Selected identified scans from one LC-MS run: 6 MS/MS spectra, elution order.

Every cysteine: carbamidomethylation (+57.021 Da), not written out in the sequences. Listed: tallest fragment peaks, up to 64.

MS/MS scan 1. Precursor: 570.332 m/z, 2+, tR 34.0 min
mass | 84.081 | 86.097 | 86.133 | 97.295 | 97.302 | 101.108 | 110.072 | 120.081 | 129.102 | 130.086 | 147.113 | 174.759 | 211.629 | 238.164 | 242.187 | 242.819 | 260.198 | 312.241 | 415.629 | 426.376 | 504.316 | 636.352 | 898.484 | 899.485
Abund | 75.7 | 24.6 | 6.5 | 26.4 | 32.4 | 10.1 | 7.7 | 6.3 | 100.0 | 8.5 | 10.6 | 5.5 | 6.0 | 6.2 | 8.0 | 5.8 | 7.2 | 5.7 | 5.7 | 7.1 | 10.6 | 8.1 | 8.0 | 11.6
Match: KLAADHPFLK
Posterior probability: 90%
Fragment ions: 84.081 imm(K-NH3), 86.097 imm(L/I), 101.108 a1, 110.072 imm(H), 120.081 imm(F), 129.102 y1-H2O, 130.086 y1-NH3, 147.113 y1, 242.187 b2, 260.198 y2, 504.316 y4, 636.352 b6, 898.484 y8

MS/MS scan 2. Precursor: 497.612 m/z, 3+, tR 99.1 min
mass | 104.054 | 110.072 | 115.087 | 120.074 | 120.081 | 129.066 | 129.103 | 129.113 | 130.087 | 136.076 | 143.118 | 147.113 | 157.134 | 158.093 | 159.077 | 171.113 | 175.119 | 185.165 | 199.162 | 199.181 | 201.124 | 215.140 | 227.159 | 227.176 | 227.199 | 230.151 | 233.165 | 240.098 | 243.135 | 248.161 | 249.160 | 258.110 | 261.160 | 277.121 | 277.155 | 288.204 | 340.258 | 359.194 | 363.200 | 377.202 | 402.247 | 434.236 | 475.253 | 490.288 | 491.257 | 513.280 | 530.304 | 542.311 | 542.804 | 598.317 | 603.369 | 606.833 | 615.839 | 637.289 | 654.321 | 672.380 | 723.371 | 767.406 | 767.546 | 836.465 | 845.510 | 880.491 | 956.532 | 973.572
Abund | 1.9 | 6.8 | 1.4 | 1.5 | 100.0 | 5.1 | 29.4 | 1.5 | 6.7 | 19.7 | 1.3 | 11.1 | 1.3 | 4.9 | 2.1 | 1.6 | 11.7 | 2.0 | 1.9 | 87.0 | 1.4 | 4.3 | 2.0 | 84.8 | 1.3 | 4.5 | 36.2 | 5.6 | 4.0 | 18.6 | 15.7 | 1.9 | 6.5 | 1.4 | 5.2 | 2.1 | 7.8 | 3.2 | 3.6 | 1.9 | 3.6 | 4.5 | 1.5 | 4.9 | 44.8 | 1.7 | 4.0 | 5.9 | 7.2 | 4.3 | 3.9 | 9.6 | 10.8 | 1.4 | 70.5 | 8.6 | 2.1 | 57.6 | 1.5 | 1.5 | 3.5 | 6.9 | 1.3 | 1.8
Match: FLEQQNKLLETK
Posterior probability: 99%
Fragment ions: 120.081 imm(F), 129.103 y1-H2O, 130.087 y1-NH3, 147.113 y1, 230.151 y2-H2O, 233.165 a2, 248.161 y2, 261.160 b2, 359.194 y3-H2O, 377.202 y3, 490.288 y4, 542.311 y9-H2O^2, 542.804 y9-NH3^2, 603.369 y5, 606.833 y10-H2O^2, 615.839 y10^2, 672.380 y11^2, 845.510 y7, 973.572 y8

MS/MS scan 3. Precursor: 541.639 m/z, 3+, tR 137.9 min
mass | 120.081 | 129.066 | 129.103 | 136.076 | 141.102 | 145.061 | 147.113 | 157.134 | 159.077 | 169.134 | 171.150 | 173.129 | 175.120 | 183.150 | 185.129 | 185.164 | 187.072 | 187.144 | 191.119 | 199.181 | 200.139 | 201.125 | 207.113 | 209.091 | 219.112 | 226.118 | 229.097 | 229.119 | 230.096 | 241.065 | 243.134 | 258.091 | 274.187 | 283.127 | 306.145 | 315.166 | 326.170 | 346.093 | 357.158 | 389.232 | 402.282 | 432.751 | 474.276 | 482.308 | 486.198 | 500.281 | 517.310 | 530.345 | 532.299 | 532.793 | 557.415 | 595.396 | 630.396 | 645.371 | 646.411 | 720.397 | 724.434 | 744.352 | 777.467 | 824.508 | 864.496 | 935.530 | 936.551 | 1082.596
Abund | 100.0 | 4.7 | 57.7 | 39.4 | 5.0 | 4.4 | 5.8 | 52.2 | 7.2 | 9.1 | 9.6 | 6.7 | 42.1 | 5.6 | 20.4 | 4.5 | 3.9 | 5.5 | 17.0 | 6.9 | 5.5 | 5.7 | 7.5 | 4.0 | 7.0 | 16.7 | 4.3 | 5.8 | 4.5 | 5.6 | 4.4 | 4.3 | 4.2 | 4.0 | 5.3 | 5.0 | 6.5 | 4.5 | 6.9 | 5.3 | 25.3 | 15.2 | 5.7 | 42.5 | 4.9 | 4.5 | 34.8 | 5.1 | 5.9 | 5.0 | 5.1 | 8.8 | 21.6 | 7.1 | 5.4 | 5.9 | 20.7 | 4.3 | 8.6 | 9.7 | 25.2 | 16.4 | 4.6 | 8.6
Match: ALNNKFASFIDKVR
Posterior probability: 99%
Fragment ions: 120.081 imm(F), 157.134 a2, 159.077 internal AS, 175.120 y1, 185.129 b2, 191.119 internal FA-CO, 201.125 internal ID-CO, 219.112 internal FA, 229.119 internal ID, 274.187 y2, 306.145 internal FAS, 389.232 y6^2, 402.282 y3, 432.751 y7^2, 500.281 y4-NH3, 517.310 y4, 532.793 y9-H2O^2, 630.396 y5, 777.467 y6, 864.496 y7, 935.530 y8, 1082.596 y9

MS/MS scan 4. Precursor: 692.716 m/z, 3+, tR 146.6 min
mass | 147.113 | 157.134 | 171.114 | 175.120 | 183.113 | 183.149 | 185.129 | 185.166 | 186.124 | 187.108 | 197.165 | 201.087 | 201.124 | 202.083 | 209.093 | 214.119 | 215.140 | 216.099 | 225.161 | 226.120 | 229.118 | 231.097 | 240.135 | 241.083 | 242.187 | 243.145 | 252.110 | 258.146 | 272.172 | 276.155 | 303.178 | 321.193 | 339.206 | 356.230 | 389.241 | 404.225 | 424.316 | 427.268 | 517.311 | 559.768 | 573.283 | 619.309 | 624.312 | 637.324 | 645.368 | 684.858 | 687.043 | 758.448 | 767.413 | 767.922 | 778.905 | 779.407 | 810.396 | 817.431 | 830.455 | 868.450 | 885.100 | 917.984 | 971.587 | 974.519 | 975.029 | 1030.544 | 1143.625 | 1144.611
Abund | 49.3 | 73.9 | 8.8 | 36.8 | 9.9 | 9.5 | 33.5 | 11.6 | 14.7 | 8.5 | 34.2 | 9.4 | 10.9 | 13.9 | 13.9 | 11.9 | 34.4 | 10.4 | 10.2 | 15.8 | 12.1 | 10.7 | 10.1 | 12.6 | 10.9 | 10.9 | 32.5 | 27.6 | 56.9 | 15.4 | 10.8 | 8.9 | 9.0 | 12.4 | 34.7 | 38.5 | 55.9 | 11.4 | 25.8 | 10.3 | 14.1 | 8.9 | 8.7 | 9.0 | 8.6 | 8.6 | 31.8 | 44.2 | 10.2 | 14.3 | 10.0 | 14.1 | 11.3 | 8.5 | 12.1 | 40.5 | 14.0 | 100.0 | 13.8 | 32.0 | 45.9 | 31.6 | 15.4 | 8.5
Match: KIVSDYQRDPAITSILEK
Posterior probability: 99%
Fragment ions: 147.113 y1, 225.161 b2-NH3, 242.187 b2, 258.146 y2-H2O, 276.155 y2, 389.241 y3, 637.324 b11^2, 684.858 b12-H2O^2, 687.043 p-NH3^3, 767.413 y13^2, 778.905 b14-H2O^2, 779.407 b14-NH3^2, 868.450 y15^2, 917.984 y16^2, 971.587 y9, 974.519 y17^2, 975.029 y17^2 iso1

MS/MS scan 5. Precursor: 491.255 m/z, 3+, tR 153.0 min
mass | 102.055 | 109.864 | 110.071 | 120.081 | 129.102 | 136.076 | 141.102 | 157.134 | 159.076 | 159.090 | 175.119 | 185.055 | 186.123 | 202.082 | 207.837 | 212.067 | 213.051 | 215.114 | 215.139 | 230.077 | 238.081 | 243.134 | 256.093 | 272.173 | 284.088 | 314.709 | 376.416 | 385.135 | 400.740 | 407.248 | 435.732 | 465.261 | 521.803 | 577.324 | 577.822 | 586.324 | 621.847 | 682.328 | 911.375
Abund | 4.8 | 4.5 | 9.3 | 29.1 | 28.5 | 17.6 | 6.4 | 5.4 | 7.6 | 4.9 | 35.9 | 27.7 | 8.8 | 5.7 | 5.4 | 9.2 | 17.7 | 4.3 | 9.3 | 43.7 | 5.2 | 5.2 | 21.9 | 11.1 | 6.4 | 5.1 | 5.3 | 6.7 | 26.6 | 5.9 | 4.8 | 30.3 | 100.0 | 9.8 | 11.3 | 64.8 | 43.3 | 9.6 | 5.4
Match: DNAELENLIRER
Posterior probability: 99%
Fragment ions: 102.055 imm(E), 175.119 y1, 202.082 a2, 212.067 b2-H2O, 213.051 b2-NH3, 215.139 internal EL-CO, 230.077 b2, 243.134 internal EL, 284.088 b3-NH3, 400.740 y6^2, 465.261 y7^2, 521.803 y8^2, 577.324 y9-H2O^2, 577.822 y9-H2O^2 iso1, 586.324 y9^2, 621.847 y10^2

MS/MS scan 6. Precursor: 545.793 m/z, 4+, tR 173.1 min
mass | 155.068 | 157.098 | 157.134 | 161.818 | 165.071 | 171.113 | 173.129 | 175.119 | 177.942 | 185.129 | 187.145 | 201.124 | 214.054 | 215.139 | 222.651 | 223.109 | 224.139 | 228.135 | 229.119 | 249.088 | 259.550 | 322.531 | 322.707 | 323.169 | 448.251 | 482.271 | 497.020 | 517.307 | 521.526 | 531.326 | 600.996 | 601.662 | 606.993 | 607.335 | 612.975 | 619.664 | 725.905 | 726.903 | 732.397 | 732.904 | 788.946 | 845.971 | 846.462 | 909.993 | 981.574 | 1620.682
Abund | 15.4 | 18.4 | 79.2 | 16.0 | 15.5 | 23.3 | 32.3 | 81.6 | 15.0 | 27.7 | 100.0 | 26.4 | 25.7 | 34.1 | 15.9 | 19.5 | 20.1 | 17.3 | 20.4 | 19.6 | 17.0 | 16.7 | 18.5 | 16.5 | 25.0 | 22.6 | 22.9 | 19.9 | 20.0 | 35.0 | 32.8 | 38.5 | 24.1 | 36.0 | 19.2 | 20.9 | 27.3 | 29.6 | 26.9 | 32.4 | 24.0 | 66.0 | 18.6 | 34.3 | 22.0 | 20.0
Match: ITM(ox)QNLNDRLASYLEKVR
Posterior probability: 90%
Fragment ions: 175.119 y1, 187.145 a2, 215.139 b2, 322.707 y5^2, 531.326 y4, 606.993 y15^3, 732.397 y12^2, 732.904 y12^2 iso1, 788.946 y13^2, 845.971 y14^2, 909.993 y15^2

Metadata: The peptides come from proteins digested with trypsin. The instrument used was Q Exactive.